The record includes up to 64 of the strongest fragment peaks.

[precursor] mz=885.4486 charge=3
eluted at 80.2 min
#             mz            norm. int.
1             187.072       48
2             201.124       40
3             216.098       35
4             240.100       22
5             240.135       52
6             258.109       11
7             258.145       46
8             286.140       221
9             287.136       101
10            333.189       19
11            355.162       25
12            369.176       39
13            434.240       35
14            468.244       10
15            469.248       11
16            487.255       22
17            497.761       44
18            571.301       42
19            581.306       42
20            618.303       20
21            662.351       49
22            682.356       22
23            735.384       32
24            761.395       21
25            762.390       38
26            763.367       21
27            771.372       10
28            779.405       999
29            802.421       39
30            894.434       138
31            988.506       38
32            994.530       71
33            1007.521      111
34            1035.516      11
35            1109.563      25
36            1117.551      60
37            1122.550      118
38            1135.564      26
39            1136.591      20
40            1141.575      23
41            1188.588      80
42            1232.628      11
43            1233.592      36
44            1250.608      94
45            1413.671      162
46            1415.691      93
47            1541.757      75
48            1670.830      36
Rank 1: ADVVSITNALEKYQDLDPTFTGTR
P(correct): 99%
Mods: none
Theoretical neutral mass: 2653.3235 Da
Mass error: +0.2 ppm
Matched intensity: 74%
Neutral mass: 2653.324 Da
Ions assigned: y7 at 779.405, b3 at 286.140, y12 at 1413.671, y8 at 894.434, y10 at 1122.550, y9 at 1007.521, int. TNA at 287.136, y11 at 1250.608, y13 at 1541.757, b2 at 187.072, a3 at 258.145, y5 at 581.306, int. SI at 201.124, y7-NH3 at 762.390, y14 at 1670.830, y11-NH3 at 1233.592, int. TN at 216.098, y4 at 434.240, y20 2+ at 1135.564, y6 at 682.356, y7-H2O at 761.395, y3 at 333.189, y18 2+ at 1035.516

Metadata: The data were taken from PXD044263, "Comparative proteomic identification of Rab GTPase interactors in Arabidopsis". Organism: Arabidopsis thaliana. Digestion was done with trypsin. Spectrometer: Q Exactive.